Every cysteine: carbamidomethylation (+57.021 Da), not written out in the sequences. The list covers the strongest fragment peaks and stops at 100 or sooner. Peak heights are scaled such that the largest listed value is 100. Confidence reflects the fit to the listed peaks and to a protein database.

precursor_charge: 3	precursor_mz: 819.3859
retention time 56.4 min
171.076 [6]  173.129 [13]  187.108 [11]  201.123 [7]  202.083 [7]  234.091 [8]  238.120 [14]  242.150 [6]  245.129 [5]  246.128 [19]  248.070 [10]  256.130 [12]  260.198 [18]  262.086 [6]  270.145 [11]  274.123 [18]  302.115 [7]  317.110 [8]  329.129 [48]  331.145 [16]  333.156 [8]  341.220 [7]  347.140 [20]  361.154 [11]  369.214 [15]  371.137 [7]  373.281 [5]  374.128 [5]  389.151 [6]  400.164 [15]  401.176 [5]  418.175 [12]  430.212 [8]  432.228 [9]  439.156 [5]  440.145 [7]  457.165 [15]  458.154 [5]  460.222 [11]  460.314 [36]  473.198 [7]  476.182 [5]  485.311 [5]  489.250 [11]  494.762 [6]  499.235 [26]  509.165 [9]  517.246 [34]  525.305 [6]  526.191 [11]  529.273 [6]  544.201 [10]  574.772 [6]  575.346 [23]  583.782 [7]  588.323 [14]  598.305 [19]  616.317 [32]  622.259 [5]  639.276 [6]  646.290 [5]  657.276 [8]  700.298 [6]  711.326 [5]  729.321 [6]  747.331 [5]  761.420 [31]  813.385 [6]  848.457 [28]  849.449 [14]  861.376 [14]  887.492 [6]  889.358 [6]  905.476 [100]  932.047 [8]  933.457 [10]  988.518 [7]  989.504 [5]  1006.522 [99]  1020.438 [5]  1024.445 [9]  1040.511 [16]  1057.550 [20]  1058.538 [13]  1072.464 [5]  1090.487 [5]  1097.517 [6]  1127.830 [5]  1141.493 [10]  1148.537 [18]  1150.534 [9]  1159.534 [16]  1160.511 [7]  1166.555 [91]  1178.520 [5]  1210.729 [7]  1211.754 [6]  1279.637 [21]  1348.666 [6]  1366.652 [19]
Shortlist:
1. VSCLGVSNDGTSLCTGSWDSLLK [99%]
Modifications: only the fixed ones
Formula: C102H166N28O38S2
Calculated monoisotopic mass: 2455.1359 Da
Error: -0.0 ppm
Matched intensity: 66%
Bonds covered: 16 of 22
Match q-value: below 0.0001
From protein: Uncharacterized protein (FUG_LOCUS133137, A0A2H3GUP2)
Protein's organism: Gibberella zeae
Measured neutral mass: 2455.136 Da
Ions assigned:
SL-CO internal	173.129
b2+	187.108
SL internal	201.123
SN internal	202.083
CT-CO internal	234.091
CL-CO internal	246.128
SC internal	248.070
y2+	260.198
CT internal	262.086
CL internal	274.123
WD internal	302.115
SND internal	317.110
b3-H2O+	329.129
CLG internal	331.145
b3+	347.140
SCL internal	361.154
y3+	373.281
SCLG internal	418.175
CLGV internal	430.212
a4+	432.228
b4+	460.222
y4+	460.314
SWDS internal	476.182
a5+	489.250
y9-H2O++	494.762
b5-H2O+	499.235
b5+	517.246
y10-H2O++	574.772
y5+	575.346
y10++	583.782
a6+	588.323
b6-H2O+	598.305
b6+	616.317
y6+	761.420
prec-H2O+++	813.385
y7+	848.457
y8+	905.476
y9-H2O+	988.518
y9-NH3+	989.504
y9+	1006.522
b11-H2O+	1072.464
b11+	1090.487
y10-H2O+	1148.537
y10+	1166.555
y11+	1279.637
y12-H2O+	1348.666

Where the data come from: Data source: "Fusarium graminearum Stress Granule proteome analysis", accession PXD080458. Species: Fusarium graminearum. Sample details: extract: stress granule-enriched fraction. The protein sample was treated with trypsin for digestion. Spectrometer: Q Exactive.